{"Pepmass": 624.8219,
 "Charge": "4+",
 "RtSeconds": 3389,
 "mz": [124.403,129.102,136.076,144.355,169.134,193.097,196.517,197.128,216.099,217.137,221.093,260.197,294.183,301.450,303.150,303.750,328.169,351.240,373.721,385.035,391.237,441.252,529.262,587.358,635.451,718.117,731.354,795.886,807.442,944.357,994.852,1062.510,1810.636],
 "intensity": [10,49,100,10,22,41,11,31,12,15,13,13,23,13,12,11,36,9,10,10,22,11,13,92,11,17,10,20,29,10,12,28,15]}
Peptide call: GYVKDVDDGLKAAEEVGYPVMIK
Posterior probability: 90%
Runners-up: nothing close
PTMs: none; Monoisotopic mass: 2495.2618 Da; Explained intensity: 71%; Bond coverage: 7 of 22; Protein: Acetyl-CoA carboxylase 1 (Acaca, Q5SWU9); Position in protein: 288-310; Protein's organism: Mus musculus; Neutral mass: 2495.258 Da
Peak identities: y1-H2O = 129.10, immonium Y = 136.08, int(PV-CO) = 169.13, a2 = 193.10, int(PV) = 197.13, b2 = 221.09, y2 = 260.20, y5 2+ = 294.18, int(PVM) = 328.17, y3 = 391.24, int(PVMI) = 441.25, y5 = 587.36, b15 2+ = 795.89, y7 = 807.44, b10 = 1062.51

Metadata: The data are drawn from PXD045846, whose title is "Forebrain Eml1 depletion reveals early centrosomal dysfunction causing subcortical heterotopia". Source organism: Mus musculus. The study maps the proximity interactome of EML1, a gene linked to subcortical heterotopia, and how it changes with the heterotopia-associated T243A mutation. Neuro2A cells expressing BioID-tagged wild-type EML1 or EML1 T243A, or untransfected control cells, were labelled with biotin, and biotinylated proteins were enriched on streptavidin and identified by LC-MS/MS in three independent sets. Sample details: strain: Neuro2A; material: cells; genotype: BioID-EML1 wild type; treatment: biotin; dose: 0.05 mM; extract: streptavidin pull-down of biotinylated proteins. The digesting enzyme was trypsin. Acquisition details: instrument Q Exactive, fragmentation HCD.